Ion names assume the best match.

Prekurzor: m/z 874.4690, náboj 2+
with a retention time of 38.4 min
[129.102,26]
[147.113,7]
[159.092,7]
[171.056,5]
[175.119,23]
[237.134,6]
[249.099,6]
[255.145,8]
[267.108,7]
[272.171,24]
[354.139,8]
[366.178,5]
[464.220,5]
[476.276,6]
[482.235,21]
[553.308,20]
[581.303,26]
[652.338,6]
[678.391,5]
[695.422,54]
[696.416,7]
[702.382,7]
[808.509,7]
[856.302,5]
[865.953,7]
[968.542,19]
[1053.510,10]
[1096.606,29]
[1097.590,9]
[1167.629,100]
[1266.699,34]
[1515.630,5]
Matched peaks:
  175.119 y1 +R
  272.171 y2 +P
  695.422 y6
  808.509 y7 +I
  968.542 y8 +C[Carbamidomethyl]
  1167.629 y10 +AQ
  1266.699 y11 +V
  702.382 y12^2 +H
  482.235 b4
  581.303 b5 +V
  652.338 b6 +A
  1053.510 b9 +QC[Carbamidomethyl]I
  255.145 y2-17
  678.391 y6-17
  464.220 b4-18
  553.308 a5
  865.953 prec-17^2
  237.134 int. HV
  249.099 int. EH-18
  267.108 int. EH
  354.139 int. SEH
  366.178 int. EHV
Call: KSEHVAQC[Carbamidomethyl]IPLNVPR (secure)
Chemical formula: C75H126N24O22S
Mass error: +2.0 ppm
Intensity explained: 79%
Cleavages seen: 9 of 14
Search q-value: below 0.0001
Protein match: Regulator of G-protein signaling 7 (DPMN_034342, A0A9D4M6N8)
Protein positions: 545-559
Species: Dreissena polymorpha
Precursor neutral mass: 1746.923 Da

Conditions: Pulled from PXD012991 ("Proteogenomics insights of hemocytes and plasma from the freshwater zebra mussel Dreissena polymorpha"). The sample originates from Dreissena polymorpha. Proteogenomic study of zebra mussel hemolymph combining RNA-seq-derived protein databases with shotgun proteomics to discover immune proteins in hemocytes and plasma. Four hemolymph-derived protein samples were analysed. The digesting enzyme was trypsin. The mass spectrometer was Q Exactive.